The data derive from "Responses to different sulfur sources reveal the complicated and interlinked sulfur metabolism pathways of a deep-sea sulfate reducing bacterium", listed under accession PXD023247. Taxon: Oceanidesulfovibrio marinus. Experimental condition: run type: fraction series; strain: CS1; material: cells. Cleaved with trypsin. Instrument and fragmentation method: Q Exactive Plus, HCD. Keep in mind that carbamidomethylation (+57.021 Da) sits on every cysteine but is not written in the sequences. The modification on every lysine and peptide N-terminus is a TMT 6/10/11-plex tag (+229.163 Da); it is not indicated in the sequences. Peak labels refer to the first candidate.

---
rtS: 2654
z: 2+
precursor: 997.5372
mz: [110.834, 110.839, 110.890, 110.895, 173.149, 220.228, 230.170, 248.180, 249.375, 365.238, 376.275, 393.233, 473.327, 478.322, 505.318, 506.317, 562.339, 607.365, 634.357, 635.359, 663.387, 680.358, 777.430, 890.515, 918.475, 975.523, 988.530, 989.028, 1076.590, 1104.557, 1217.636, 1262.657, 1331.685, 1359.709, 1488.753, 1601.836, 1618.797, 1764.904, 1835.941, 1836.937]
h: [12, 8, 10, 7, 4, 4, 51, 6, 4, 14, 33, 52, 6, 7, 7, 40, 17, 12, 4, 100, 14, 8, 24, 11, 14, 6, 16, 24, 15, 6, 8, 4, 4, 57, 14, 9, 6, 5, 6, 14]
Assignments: 230.170 cleaved tag; 365.238 a1; 376.275 y1; 393.233 b1; 478.322 a2; 505.318 y2; 506.317 b2; 562.339 y3; 607.365 a3; 635.359 b3; 663.387 y4; 680.358 y10(2+); 777.430 y5; 890.515 y6; 918.475 b6; 988.530 parent-18(2+); 989.028 parent-17(2+); 1076.590 y7; 1104.557 b7; 1217.636 b8; 1262.657 y9; 1331.685 b9; 1359.709 y10; 1488.753 y11; 1601.836 y12; 1618.797 b12
Hits:
#1 YIEPGEWINTGEK (very strong)
Elemental formula: C86[13C]8H142N18[15N]2O27; Theoretical neutral mass: 1993.0562 Da; Precursor mass error: +1.8 ppm; Intensity explained: 86%; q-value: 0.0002; From protein: Efflux RND transporter periplasmic adaptor subunit (E8L03_17480, A0ABX6NKD8); Location: 186-198; Protein's organism: Oceanidesulfovibrio marinus; Neutral mass: 1993.060 Da; Order taken from the database: G5-E6